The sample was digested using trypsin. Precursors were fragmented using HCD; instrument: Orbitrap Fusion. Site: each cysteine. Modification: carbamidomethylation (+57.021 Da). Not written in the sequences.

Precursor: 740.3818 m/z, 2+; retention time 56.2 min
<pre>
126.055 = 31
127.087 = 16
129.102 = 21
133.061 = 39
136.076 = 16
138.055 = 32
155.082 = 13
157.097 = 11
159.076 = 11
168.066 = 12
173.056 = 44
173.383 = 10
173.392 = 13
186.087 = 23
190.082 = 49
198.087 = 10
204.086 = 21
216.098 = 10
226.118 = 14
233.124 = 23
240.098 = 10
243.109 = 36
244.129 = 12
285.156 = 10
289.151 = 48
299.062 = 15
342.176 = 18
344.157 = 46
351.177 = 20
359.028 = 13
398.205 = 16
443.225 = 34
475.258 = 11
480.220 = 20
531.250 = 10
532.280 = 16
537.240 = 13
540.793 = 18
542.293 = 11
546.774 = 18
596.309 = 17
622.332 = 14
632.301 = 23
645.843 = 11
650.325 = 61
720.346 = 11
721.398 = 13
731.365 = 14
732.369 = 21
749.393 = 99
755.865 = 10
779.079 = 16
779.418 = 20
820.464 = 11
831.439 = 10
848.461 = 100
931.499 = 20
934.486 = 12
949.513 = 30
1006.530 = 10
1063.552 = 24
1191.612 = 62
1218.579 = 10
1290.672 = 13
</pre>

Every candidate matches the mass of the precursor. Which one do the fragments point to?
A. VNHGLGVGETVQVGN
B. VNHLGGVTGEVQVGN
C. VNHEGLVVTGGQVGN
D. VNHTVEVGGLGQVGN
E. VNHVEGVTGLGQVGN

C (VNHEGLVVTGGQVGN). Matched b and y fragment ions: 10 for A, 10 for B, 21 for C, 12 for D and 11 for E.

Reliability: 0.99
Fragment annotation: b8 at 848.461 | b7 at 749.393 | b12 at 1191.612 | b6 at 650.325 | y2 at 190.082 | y3 at 289.151 | internal TGGQ at 344.157 | y2-NH3 at 173.056 | y1 at 133.061 | internal GGQ at 243.109 | b9 at 949.513 | b11 at 1063.552 | internal GQ at 186.087 | y7 at 632.301 | internal VG-CO at 129.102 | b7-NH3 at 732.369 | b4 at 480.220 | b9-H2O at 931.499 | b3 at 351.177 | internal GGQV at 342.176 | b12²⁺ at 596.309 | b11²⁺ at 532.280 | y8 at 731.365 | a6 at 622.332 | a7 at 721.398 | b13 at 1290.672 | b5 at 537.240 | b13²⁺ at 645.843 | a8 at 820.464 | b9²⁺ at 475.258 | internal VG at 157.097 | internal TG at 159.076 | b10 at 1006.530 | internal GQV at 285.156 | internal TGG at 216.098 | b8-NH3 at 831.439 | internal TGG-H2O at 198.087 | y6 at 531.250